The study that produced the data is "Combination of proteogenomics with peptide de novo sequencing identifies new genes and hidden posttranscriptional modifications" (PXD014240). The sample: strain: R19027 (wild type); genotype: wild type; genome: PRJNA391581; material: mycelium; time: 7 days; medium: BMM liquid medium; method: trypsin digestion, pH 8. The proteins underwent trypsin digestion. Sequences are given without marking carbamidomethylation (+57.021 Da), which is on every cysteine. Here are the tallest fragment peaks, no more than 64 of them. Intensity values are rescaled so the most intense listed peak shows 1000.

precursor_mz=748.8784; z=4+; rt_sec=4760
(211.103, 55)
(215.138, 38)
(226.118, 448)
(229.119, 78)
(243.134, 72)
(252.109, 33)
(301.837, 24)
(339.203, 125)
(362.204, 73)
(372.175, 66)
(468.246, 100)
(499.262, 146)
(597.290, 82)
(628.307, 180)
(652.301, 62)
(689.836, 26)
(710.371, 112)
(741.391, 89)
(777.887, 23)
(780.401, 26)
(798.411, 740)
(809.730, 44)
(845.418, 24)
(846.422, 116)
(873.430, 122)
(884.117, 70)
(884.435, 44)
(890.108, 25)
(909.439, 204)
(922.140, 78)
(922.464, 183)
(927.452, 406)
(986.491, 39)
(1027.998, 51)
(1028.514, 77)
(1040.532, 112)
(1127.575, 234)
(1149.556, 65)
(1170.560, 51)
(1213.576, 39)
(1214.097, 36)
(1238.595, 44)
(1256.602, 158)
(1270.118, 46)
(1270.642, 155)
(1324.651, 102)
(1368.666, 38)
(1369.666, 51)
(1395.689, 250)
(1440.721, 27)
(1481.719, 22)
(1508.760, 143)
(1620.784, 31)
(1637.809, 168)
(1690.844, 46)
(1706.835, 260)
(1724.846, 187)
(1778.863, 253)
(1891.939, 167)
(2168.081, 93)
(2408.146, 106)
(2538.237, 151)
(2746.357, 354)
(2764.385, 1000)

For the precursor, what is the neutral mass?
Multiplying (m/z − 1.00728) by 4 gives a neutral mass of 2991.484 Da.

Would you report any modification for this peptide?
None to report.

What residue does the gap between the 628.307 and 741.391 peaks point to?
The residue mass of leucine or isoleucine (L/I) is 113.084, which matches the gap of 113.084.

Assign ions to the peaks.
362.20: y(3) +NTK
499.26: y(4) +H
628.31: y(5) +E
741.39: y(6) +L
798.41: y(7) +G
927.45: y(8) +E
1040.53: y(9) +L
1127.58: y(10) +S
1256.60: y(11) +E
1440.72: y(13) +AL
777.89: y(14)(2+) +N
846.42: y(15)(2+) +H
1778.86: y(16) +S
1891.94: y(17) +I
1028.00: y(18)(2+) +Y
2168.08: y(19) +L
1213.58: y(21)(2+) +EE
1270.12: y(22)(2+) +L
2764.39: y(24) +PQ
922.14: y(24)(3+)
229.12: b(2) +EV
780.40: y(7)-H2O
909.44: y(8)-H2O
1238.60: y(11)-H2O
2408.15: y(21)-H2O
2746.36: y(24)-H2O
215.14: LE-CO internal
226.12: PQ internal
243.13: LE internal
252.11: HN internal
339.20: PQL internal
372.18: LEE internal
468.25: PQLE internal
597.29: PQLEE internal
710.37: PQLEEL internal

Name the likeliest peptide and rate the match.
EVPQLEELYISHNALESLEGLEHNTK (confidence 0.99)